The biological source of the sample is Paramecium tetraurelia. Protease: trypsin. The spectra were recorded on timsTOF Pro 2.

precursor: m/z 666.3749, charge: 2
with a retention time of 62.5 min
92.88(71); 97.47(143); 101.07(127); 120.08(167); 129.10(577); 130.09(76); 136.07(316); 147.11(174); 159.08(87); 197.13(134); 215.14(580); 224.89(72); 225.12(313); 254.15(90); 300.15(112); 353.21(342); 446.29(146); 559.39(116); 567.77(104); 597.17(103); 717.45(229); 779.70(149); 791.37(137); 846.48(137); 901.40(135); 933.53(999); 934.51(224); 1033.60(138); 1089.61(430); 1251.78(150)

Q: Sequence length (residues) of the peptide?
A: 13 amino acid residues.

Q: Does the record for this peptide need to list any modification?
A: Negative.

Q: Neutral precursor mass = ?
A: The m/z less the proton mass (1.00728), all multiplied by 2, is 1330.735 Da.

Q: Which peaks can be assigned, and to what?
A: 147.11 y1, 446.29 y4, 559.39 y5, 717.45 y7, 846.48 y8, 933.53 y9, 1089.61 y11, 300.15 b3, 129.10 y1-H2O, 130.09 y1-NH3, 225.12 b2-H2O, 215.14 a2, 159.08 int SA

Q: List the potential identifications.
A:
1. ELGVSESALSLVK	firm, 99%

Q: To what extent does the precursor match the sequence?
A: The deviation from the calculated m/z of 666.3745 is +0.6 ppm.

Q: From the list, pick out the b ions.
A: b3.